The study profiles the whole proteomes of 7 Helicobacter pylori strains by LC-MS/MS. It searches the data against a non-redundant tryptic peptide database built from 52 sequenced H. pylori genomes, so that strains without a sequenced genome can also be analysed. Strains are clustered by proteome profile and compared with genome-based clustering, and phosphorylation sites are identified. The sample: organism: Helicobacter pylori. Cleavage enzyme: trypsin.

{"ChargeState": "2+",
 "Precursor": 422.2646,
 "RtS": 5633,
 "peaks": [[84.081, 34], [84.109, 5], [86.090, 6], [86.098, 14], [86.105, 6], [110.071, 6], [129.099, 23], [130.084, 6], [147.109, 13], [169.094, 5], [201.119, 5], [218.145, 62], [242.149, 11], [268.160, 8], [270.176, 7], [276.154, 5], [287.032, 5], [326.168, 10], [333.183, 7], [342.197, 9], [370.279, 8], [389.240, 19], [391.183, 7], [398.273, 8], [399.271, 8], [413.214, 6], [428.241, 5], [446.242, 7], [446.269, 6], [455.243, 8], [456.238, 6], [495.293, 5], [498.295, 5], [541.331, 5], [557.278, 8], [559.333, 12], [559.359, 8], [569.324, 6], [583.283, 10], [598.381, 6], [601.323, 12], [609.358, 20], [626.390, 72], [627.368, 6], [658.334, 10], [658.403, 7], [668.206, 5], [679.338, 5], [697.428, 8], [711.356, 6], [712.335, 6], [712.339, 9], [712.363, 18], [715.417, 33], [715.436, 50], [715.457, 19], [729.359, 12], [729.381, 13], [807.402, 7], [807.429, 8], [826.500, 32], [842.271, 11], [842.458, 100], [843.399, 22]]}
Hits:
1. KGVILDAK, 0.99
Molecular formula: C38H70N10O11
Calculated mass: 842.5226 Da
Share of listed intensity explained: 27%
Bonds covered: 6 of 7
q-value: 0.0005
Residues the ladder does not order: V3-I4
Fragment ions: 84.081 -> immonium K-17, 86.098 -> immonium L/I, 201.119 -> y2-17, 333.183 -> y3, 398.273 -> b4, 446.269 -> y4, 541.331 -> y5-18, 609.358 -> b6-17, 626.390 -> b6, 658.403 -> y6, 697.428 -> b7, 715.436 -> y7